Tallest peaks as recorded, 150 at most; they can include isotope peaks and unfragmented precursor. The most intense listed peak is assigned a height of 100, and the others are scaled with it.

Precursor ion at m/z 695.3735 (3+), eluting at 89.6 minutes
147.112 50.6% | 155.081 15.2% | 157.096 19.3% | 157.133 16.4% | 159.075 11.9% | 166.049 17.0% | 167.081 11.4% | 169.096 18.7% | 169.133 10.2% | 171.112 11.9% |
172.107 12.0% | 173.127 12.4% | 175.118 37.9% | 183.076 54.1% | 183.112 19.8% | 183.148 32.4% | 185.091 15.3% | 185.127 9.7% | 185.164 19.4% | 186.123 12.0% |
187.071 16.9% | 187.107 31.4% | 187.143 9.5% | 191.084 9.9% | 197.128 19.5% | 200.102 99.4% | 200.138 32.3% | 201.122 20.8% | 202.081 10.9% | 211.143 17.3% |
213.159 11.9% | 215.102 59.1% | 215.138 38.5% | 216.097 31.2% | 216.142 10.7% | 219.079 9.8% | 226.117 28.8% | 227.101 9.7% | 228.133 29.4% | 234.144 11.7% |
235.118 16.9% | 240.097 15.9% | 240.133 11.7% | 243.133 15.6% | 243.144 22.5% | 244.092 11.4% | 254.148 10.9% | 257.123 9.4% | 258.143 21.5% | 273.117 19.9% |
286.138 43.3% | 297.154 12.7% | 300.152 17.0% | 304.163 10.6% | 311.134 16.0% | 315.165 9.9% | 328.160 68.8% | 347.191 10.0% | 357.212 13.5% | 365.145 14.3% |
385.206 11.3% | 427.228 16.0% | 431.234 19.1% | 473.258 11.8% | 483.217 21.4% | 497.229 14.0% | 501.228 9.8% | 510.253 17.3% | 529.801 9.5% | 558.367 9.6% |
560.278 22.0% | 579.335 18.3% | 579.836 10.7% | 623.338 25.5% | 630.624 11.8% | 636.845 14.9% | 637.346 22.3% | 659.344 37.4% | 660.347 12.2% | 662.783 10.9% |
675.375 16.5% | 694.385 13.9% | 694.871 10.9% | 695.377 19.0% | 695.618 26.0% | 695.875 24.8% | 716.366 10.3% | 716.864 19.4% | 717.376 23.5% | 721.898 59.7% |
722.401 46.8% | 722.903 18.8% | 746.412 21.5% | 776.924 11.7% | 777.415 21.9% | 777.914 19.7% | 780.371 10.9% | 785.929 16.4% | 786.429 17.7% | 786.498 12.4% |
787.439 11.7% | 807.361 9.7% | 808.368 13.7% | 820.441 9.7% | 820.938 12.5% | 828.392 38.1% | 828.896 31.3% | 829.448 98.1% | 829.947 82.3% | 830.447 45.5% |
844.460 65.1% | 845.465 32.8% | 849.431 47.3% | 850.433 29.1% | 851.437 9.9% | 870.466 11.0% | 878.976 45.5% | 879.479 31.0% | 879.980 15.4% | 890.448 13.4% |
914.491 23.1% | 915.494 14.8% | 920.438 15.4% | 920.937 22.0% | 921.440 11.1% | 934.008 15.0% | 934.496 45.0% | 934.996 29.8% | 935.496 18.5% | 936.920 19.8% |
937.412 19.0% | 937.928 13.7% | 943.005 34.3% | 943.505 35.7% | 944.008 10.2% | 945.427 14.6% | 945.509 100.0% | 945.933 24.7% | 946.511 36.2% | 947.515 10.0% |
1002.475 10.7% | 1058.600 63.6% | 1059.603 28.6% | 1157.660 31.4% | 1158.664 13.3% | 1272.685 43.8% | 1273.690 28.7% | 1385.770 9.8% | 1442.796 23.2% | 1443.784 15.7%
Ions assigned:
159.075  internal TG
169.096  internal VS-H2O
171.112  internal GL
172.107  a2
175.118  y1
183.076  b2-NH3
185.164  internal VL-CO
186.123  internal GK
187.107  internal VS
187.143  internal LT-CO
197.128  internal LT-H2O
200.102  b2
200.138  internal QV-CO
213.159  internal VL
215.102  internal DV
215.138  internal LT
216.097  internal SQ
216.142  internal LT+i
228.133  internal QV
244.092  internal EN
257.123  internal QQ
273.117  internal SQG
286.138  internal GLD
297.154  internal QVS-H2O
311.134  b3-NH3
315.165  internal QVS
328.160  b3
357.212  internal KVE
385.206  internal GLDV
427.228  b4
431.234  y4
473.258  y9²⁺
497.229  b5-NH3
529.801  y10²⁺
560.278  y5
579.335  y11²⁺
579.836  y11²⁺+i
636.845  y12²⁺
637.346  y12²⁺+i
659.344  y6
660.347  y6+i
721.898  y14²⁺
722.401  y14²⁺+i
722.903  y14²⁺+2i
776.924  y15-H2O²⁺
777.415  y15-NH3²⁺
777.914  y15-NH3²⁺+i
785.929  y15²⁺
786.429  y15²⁺+i
820.441  y16-H2O²⁺
820.938  y16-NH3²⁺
829.448  y16²⁺
829.947  y16²⁺+i
830.447  y16²⁺+2i
844.460  y8
845.465  y8+i
870.466  y17-NH3²⁺
878.976  y17²⁺
879.479  y17²⁺+i
879.980  y17²⁺+2i
934.008  y18-H2O²⁺
934.496  y18-NH3²⁺
934.996  y18-NH3²⁺+i
935.496  y18-NH3²⁺+2i
943.005  y18²⁺
943.505  y18²⁺+i
944.008  y18²⁺+2i
945.509  y9
946.511  y9+i
947.515  y9+2i
1058.600  y10
1059.603  y10+i
1157.660  y11
1158.664  y11+i
1272.685  y12
1273.690  y12+i
1385.770  y13
1442.796  y14
Best match: AQQVSQGLDVLTGKVENAAR - 99%
Calculated mass: 2083.1022 Da | Mass error: -1.7 ppm | Source protein: Vinculin (VCL, A0A671YIS2)

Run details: The sample was obtained from Sparus aurata. The sample: material: skin mucus; treatment: hypoxia. The peptides result from digestion with trypsin. The data come from Q Exactive.